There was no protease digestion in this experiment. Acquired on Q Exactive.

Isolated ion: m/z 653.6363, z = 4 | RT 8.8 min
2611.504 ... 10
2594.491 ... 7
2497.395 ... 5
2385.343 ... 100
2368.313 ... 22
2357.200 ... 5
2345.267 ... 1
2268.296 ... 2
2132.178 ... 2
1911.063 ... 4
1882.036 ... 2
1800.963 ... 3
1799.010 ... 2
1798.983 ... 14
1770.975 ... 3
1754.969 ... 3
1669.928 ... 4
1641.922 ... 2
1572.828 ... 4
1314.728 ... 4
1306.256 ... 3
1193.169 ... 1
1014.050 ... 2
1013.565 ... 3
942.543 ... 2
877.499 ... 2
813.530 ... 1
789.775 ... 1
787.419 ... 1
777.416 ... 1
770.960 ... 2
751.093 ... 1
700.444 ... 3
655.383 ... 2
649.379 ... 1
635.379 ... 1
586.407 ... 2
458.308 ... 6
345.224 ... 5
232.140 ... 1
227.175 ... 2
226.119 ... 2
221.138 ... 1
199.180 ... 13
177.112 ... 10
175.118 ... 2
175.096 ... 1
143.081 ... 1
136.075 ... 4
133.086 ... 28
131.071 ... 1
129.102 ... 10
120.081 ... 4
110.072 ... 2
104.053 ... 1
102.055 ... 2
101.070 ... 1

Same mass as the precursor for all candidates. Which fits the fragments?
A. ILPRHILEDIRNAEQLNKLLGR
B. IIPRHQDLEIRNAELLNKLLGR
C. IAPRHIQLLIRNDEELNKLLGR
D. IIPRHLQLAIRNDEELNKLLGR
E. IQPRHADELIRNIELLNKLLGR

D, namely IIPRHLQLAIRNDEELNKLLGR. The b and y ion matches total 14 for A, 13 for B, 11 for C, 17 for D and 9 for E.

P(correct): 99%
Peak annotations: imm(Q) at 101.07; imm(E) at 102.06; imm(H) at 110.07; y1 at 175.12; a2 at 199.18; b2 at 227.18; y2 at 232.14; y3 at 345.22; y4 at 458.31; y5 at 586.41; precursor-NH3(4+) at 649.38; y6 at 700.44; b13(2+) at 770.96; y7 at 813.53; y15(2+) at 877.50; b17(2+) at 1013.57; y20(2+) at 1193.17; precursor(2+) at 1306.26; b14 at 1669.93; b15 at 1798.98; y16 at 1882.04; y18 at 2132.18; y20-NH3 at 2368.31; y20 at 2385.34; precursor at 2611.50